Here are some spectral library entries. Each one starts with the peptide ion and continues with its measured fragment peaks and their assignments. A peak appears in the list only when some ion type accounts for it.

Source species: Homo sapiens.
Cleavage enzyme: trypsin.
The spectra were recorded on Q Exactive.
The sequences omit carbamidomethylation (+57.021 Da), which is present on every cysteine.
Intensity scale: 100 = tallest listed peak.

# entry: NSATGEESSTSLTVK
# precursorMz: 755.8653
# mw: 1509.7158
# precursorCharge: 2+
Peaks
202.08(100) (b(2))
273.12(43) (b(3))
174.09(36) (a(2))
347.23(34) (y(3))
185.06(30) (b(2)-NH3)
822.46(26) (y(8))
184.07(26) (b(2)-H2O)
256.09(25) (b(3)-NH3)
173.13(22) (int(SL-CO))
246.18(21) (y(2))
159.08(20) (int(SA))
255.11(19) (b(3)-H2O)
187.07(19) (int(GE))
1137.57(18) (y(11))
547.35(17) (y(5))
951.50(17) (y(9))
173.09(16) (int(AT))
201.12(16) (int(SL))
735.43(15) (y(7))
284.16(13) (int(TSL-H2O))
648.39(13) (y(6))
460.32(12) (y(4))
1238.60(12) (y(12))
288.12(12) (int(TGE))
259.09(11) (int(EE))
270.11(10) (int(TGE-H2O))
316.12(10) (int(GEE))
155.08(9) (int(AT-H2O))
242.11(8) (int(SAT-H2O))
933.49(8) (y(9)-H2O)
241.08(7) (int(EE-H2O))
260.13(7) (int(SAT))
302.17(7) (int(TSL))
$$$$
How sure: confident

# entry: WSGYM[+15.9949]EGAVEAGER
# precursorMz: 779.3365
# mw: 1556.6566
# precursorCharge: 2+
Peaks
788.39(100) (y(8))
159.09(95) (immonium W)
175.12(89) (y(1))
432.22(64) (y(4))
1000.48(55) (y(10)-CH4SO)
917.44(52) (y(9))
561.26(41) (y(5))
660.32(31) (y(6))
313.13(28) (b(3)-H2O)
1307.60(27) (y(13)-CH4SO)
731.38(25) (y(7))
158.09(20) (y(1)-NH3)
899.43(18) (y(9)-H2O)
361.18(16) (y(3))
308.13(16) (int(SGY))
193.10(14) (int(GY-CO))
415.20(12) (y(4)-NH3)
331.14(11) (b(3))
274.12(11) (b(2))
277.08(11) (int(M[+15.9949]E))
187.07(11) (int(EG))
900.41(9) (y(9)-NH3)
334.11(8) (int(M[+15.9949]EG))
221.09(8) (int(GY))
246.13(8) (a(2))
259.07(8) (int(M[+15.9949]E-H2O))
159.08(8) (int(EG-CO))
544.24(7) (y(5)-NH3)
249.09(7) (int(M[+15.9949]E-CO))
171.11(7) (int(AV))
344.16(6) (y(3)-NH3)
258.11(6) (int(EGA))
543.25(6) (y(5)-H2O)
228.14(6) (int(GAV))
$$$$
How sure: confident